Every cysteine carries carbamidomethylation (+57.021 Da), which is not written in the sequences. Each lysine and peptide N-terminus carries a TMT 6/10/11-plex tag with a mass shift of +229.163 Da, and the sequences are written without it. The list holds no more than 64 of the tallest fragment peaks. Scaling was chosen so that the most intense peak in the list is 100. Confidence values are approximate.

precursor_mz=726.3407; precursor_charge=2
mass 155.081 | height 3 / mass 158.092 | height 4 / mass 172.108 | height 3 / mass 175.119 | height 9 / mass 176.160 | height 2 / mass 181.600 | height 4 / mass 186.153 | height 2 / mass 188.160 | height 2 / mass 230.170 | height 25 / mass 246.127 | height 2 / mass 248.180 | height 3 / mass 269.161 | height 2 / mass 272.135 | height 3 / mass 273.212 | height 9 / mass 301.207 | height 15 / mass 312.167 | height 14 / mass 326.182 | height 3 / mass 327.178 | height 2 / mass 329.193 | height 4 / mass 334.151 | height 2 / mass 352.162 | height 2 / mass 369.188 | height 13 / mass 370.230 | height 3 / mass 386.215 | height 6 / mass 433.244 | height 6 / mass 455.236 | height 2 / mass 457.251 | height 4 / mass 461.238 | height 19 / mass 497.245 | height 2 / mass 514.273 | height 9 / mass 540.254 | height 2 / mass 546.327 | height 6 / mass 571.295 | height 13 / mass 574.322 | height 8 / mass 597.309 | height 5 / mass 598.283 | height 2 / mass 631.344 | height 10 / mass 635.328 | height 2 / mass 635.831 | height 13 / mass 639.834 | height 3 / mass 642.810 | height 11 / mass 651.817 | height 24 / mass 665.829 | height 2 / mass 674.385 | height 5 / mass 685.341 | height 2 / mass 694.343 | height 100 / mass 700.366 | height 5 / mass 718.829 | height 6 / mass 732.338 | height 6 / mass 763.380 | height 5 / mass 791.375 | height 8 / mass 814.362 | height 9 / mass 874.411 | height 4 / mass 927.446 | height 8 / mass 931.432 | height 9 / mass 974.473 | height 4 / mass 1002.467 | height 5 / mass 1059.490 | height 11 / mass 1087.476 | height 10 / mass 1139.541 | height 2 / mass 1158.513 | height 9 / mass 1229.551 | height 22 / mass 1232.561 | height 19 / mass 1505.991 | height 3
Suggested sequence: ACLGCM(+15.99)GAGPGR
Match probability: 99%
Next best: none close
Modified residues: oxidation on M6
Elemental formula: C54[13C]4H99N18[15N]O18S3
Theoretical neutral mass: 1450.6682 Da
Matched intensity: 63%
Source protein: Protein disulfide isomerase Creld1 (Creld1, Q4V7F2)
Protein positions: 277-288
Neutral mass: 1450.667 Da
Stretches of unproven order: P10-G11
Peak assignments: 158.092 y1-17, 175.119 y1, 230.170 tag ion, 273.212 a1, 301.207 b1, 312.167 y3-17, 329.193 y3, 369.188 y4-17, 386.215 y4, 433.244 a2, 457.251 y5, 461.238 b2, 497.245 y6-17, 514.273 y6, 546.327 a3, 574.322 b3, 597.309 y7-64, 631.344 b4, 694.343 precursor-64^2+, 763.380 a5, 791.375 b5, 814.362 y9-64, 874.411 b6-64, 927.446 y10-64, 931.432 b7-64, 1002.467 b8-64, 1059.490 b9-64, 1087.476 y11-64

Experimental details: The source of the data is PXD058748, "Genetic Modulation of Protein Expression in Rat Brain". The biological source of the sample is Rattus norvegicus. Recorded for this sample: material: whole brain. The proteins were cleaved with trypsin. The instrument was Orbitrap Fusion, and the fragmentation method was HCD.